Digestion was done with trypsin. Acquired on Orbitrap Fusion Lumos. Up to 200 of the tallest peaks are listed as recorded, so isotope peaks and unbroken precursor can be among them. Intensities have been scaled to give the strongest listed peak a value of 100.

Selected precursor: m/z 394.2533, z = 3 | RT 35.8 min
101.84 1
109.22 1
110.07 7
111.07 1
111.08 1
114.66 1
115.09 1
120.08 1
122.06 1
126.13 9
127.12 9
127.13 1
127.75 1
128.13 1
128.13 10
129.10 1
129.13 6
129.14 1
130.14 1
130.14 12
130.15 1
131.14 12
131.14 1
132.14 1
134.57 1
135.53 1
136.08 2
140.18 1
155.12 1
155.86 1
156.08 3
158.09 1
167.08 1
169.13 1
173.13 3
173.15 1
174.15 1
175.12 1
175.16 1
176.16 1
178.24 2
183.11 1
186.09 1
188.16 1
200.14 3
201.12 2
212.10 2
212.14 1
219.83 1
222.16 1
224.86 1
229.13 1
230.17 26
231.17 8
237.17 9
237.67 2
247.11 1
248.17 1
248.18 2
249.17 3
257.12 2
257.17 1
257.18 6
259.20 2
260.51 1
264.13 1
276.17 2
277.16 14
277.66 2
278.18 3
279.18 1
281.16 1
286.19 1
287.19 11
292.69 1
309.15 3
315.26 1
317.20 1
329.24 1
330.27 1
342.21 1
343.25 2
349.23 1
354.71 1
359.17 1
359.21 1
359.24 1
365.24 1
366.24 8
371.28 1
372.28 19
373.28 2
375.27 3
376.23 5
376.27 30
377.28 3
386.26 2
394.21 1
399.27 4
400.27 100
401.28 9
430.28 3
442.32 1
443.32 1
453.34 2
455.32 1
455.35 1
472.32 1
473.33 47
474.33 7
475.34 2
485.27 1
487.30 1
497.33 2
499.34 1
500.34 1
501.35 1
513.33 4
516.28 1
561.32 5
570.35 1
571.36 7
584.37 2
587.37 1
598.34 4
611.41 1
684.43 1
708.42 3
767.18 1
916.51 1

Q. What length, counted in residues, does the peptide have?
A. Residues: 7.

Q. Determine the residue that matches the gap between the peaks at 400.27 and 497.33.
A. Difference 97.06, in line with proline (P) (residue mass 97.05).

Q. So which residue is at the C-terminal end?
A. K = lysine.

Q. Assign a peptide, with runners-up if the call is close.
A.
- [TMT6plex]-GLPPNPK[TMT6plex], probability 99%

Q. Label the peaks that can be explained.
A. 126.13 -> reporter, 127.12 -> reporter, 127.13 -> reporter, 128.13 -> reporter, 128.13 -> reporter, 129.13 -> reporter, 129.14 -> reporter, 130.14 -> reporter, 130.14 -> reporter, 130.15 -> reporter, 131.14 -> reporter, 131.14 -> reporter, 132.14 -> reporter isotope, 212.10 -> internal PN, 230.17 -> cleaved tag, 231.17 -> cleaved tag isotope, 237.17 -> y(2)++, 237.67 -> y(2)++ isotope, 259.20 -> a(1), 287.19 -> b(1), 309.15 -> internal PPN, 372.28 -> a(2), 373.28 -> a(2) isotope, 376.27 -> y(1), 377.28 -> y(1) isotope, 400.27 -> b(2), 401.28 -> b(2) isotope, 455.32 -> y(2)-H2O, 473.33 -> y(2), 474.33 -> y(2) isotope, 497.33 -> b(3), 587.37 -> y(3), 684.43 -> y(4), 708.42 -> b(5)

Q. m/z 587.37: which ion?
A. The signal at m/z 587.37 corresponds to y(3), namely the last 3 residues (NPK), charge 1+.

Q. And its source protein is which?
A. NADH dehydrogenase [ubiquinone] flavoprotein 3, mitochondrial (NDUFV3, A0ABI7ZLT0), residues 44 to 50.

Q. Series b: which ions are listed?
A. b1, b2, b3 and b5.

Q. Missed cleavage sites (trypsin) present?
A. Missed sites: 0.